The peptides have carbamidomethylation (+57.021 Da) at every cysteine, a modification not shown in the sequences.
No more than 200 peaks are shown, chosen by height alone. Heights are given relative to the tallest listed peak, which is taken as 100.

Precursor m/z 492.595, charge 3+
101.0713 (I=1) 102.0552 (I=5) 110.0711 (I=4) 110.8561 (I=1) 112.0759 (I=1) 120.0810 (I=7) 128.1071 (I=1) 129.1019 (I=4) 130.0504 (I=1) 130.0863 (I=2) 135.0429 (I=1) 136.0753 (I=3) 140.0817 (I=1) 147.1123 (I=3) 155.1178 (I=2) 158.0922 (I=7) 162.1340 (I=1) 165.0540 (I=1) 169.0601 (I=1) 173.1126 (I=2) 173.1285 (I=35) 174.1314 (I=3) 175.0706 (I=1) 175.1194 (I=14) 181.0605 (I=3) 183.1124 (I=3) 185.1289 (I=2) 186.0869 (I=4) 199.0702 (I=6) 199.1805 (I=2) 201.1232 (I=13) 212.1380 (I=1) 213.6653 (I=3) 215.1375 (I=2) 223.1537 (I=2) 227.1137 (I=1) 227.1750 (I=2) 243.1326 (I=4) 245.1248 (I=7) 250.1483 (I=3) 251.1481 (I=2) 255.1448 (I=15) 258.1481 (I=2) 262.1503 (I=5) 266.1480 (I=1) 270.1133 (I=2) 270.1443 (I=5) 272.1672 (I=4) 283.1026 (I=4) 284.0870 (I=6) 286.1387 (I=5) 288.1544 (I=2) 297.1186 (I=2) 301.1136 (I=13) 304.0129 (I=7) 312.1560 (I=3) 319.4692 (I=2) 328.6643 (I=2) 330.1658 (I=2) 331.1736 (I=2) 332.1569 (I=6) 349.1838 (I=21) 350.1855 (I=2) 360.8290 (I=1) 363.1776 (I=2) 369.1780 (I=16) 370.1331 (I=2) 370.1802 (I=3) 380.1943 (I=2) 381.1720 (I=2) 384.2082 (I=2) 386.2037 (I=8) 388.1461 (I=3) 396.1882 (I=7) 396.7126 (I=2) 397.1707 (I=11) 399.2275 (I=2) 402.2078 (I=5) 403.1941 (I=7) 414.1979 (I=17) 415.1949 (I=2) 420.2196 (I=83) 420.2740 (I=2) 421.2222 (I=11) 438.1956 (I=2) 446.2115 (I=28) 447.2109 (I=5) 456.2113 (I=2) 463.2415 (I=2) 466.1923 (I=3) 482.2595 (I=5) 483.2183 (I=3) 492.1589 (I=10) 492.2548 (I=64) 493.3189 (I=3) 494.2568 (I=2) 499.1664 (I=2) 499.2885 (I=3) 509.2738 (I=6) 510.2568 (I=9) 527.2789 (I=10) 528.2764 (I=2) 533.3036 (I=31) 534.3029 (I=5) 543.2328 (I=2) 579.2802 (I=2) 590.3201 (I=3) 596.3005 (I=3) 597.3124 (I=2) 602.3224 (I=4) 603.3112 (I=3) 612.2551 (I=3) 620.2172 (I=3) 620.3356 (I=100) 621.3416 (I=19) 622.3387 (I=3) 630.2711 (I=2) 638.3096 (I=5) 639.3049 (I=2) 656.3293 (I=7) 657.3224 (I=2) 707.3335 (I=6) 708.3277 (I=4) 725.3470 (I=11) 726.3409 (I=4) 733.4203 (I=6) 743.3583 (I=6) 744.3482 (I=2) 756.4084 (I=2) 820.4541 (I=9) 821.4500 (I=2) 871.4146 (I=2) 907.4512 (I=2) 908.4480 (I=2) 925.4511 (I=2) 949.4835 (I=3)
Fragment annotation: 175.12 y(1) +R, 262.15 y(2) +S, 349.18 y(3) +S, 420.22 y(4) +A, 533.30 y(5) +I, 620.34 y(6) +S, 733.42 y(7) +I, 820.45 y(8) +S, 186.09 b(2) +QG, 301.11 b(3) +D, 414.20 b(4) +I, 527.28 b(5) +I, 656.33 b(6) +E, 743.36 b(7) +S, 245.12 y(2)-NH3, 331.17 y(3)-H2O, 332.16 y(3)-NH3, 402.21 y(4)-H2O, 403.19 y(4)-NH3, 258.15 y(5)-H2O²⁺, 602.32 y(6)-H2O, 603.31 y(6)-NH3, 169.06 b(2)-NH3, 283.10 b(3)-H2O, 284.09 b(3)-NH3, 396.19 b(4)-H2O, 397.17 b(4)-NH3, 509.27 b(5)-H2O, 510.26 b(5)-NH3, 638.31 b(6)-H2O, 725.35 b(7)-H2O, 101.07 a(1), 158.09 a(2), 386.20 a(4), 499.29 a(5), 173.13 int SI-CO, 175.07 int SS, 183.11 int SI-H2O, 185.13 int IA, 199.18 int II-CO, 201.12 int SI, 215.14 int IE-CO, 227.18 int II, 243.13 int IE, 270.14 int SIS-H2O, 286.14 int GDI, 288.15 int SIS, 312.16 int IES-H2O, 330.17 int IES, 102.06 Imm-E, 174.13 int SI-CO 13C, 350.19 y(3) 13C, 421.22 y(4) 13C, 534.30 y(5) 13C, 621.34 y(6) 13C, 821.45 y(8) 13C
Call: QGDIIESISIASSR
Confidence in the match: high
Other possibilities: none close
Share of listed intensity explained: 64%
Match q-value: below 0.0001
Taxon: Helicobacter cinaedi
Observed mass: 1474.763 Da
Stretches of unproven order: Q1-G2

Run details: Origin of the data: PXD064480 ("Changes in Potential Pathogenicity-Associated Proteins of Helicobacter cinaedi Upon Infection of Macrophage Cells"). Sampled organism(s): Helicobacter cinaedi CCUG 18818 = ATCC BAA-847. Recorded for this sample: strain: ATCC BAA-847. Digestion of the proteins employed trypsin. The peptides were measured on Q Exactive HF.